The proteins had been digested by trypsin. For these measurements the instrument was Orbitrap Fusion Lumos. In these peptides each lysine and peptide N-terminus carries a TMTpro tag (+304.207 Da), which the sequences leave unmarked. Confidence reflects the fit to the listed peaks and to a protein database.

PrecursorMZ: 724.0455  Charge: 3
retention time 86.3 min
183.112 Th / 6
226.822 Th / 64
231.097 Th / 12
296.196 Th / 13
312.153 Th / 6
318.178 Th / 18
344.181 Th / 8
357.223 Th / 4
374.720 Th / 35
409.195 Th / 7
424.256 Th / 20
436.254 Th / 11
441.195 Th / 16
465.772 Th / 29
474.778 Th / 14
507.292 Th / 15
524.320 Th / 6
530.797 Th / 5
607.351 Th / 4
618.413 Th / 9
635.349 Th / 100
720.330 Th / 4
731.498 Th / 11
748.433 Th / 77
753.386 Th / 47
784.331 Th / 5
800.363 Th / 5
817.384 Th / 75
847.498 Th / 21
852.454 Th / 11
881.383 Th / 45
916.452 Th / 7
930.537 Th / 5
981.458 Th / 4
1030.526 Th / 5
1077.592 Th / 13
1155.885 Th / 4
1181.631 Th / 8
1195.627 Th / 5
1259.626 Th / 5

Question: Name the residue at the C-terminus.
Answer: The residue is arginine (R).

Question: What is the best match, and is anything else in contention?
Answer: MAQLVTELVPTM[Oxidation]DM[Oxidation]VR
Conf.: 0.99

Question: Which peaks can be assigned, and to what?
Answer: {"784.331": "y6", "881.383": "y7", "441.195": "y7^2", "436.254": "b1", "507.292": "b2", "635.349": "b3", "748.433": "b4", "847.498": "b5", "1077.592": "b7", "357.223": "y3-64", "720.330": "y6-64", "817.384": "y7-64", "409.195": "y7-64^2", "916.452": "y8-64", "1259.626": "y11-64", "930.537": "b6-18", "607.351": "a3", "231.097": "int(TE)", "344.181": "int(TEL)"}

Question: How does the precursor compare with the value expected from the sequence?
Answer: Theoretical m/z 724.0462; mass error -1.0 ppm.

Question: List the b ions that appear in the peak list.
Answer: b1, b2, b3, b4, b5 and b7.